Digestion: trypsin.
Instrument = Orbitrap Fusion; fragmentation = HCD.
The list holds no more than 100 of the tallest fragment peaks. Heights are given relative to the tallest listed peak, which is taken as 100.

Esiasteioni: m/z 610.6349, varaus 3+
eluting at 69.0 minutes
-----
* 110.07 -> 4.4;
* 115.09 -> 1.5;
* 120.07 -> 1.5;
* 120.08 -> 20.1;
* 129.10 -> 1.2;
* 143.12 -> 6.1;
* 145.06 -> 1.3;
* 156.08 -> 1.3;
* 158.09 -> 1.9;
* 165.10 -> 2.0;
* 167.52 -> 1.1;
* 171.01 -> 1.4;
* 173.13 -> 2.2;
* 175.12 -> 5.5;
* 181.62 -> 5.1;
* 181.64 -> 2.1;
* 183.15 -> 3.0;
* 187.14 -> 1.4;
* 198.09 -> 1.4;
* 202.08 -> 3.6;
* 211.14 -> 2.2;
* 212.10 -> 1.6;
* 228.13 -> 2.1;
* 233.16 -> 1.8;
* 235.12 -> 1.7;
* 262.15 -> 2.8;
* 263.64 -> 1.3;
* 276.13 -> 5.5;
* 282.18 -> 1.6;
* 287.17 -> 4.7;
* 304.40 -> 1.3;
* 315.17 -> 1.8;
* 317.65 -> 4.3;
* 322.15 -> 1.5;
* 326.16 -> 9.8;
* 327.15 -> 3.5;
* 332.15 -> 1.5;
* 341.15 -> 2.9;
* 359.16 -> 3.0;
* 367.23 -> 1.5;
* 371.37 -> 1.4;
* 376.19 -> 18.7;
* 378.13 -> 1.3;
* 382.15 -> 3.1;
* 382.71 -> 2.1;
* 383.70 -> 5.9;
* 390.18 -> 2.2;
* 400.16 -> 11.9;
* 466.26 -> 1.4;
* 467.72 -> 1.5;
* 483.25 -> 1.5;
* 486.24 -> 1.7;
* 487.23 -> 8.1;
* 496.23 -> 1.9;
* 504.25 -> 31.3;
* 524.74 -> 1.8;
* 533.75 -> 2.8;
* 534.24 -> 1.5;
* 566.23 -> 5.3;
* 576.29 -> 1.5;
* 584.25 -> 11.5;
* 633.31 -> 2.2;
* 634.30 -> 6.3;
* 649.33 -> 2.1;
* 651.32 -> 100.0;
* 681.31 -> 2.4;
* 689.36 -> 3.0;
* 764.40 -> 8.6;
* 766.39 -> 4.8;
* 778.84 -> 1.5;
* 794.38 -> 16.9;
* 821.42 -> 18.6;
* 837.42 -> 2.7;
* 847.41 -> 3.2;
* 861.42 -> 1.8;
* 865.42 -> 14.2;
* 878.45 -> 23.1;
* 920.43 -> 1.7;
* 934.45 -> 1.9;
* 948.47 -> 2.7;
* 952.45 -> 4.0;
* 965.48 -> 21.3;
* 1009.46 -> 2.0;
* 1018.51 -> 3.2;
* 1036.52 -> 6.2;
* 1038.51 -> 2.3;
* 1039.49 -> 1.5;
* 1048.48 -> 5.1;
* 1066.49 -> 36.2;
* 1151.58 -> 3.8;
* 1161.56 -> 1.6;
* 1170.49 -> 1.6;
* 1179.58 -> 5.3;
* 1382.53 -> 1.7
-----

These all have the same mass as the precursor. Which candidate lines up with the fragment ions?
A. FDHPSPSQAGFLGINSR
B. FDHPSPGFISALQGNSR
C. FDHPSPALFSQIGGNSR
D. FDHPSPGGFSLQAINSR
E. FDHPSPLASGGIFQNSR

E. In terms of matched b and y ions, the counts are 7 for A, 7 for B, 10 for C, 7 for D and 23 for E.

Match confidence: 0.99
Annotated peaks: [(175.12, "y1"), (262.15, "y2"), (376.19, "y3"), (504.25, "y4"), (651.32, "y5"), (326.16, "y5(2+)"), (764.40, "y6"), (382.71, "y6(2+)"), (821.42, "y7"), (878.45, "y8"), (965.48, "y9"), (483.25, "y9(2+)"), (1036.52, "y10"), (400.16, "b3"), (584.25, "b5"), (341.15, "b6(2+)"), (794.38, "b7"), (865.42, "b8"), (952.45, "b9"), (1009.46, "b10"), (1066.49, "b11"), (533.75, "b11(2+)"), (1179.58, "b12"), (158.09, "y1-NH3"), (359.16, "y3-NH3"), (486.24, "y4-H2O"), (487.23, "y4-NH3"), (633.31, "y5-H2O"), (634.30, "y5-NH3"), (317.65, "y5-NH3(2+)"), (861.42, "y8-NH3"), (1018.51, "y10-H2O"), (382.15, "b3-H2O"), (566.23, "b5-H2O"), (332.15, "b6-H2O(2+)"), (847.41, "b8-H2O"), (934.45, "b9-H2O"), (467.72, "b9-H2O(2+)"), (496.23, "b10-H2O(2+)"), (1048.48, "b11-H2O"), (524.74, "b11-H2O(2+)"), (766.39, "a7"), (837.42, "a8"), (1151.58, "a12"), (145.06, "internal SG"), (183.15, "internal PL-CO"), (202.08, "internal NS"), (211.14, "internal PL"), (228.13, "internal GGI"), (276.13, "internal FQ"), (282.18, "internal PLA"), (315.17, "internal SGGI"), (322.15, "internal HPS"), (390.18, "internal FQN"), (110.07, "immonium H"), (120.08, "immonium F")]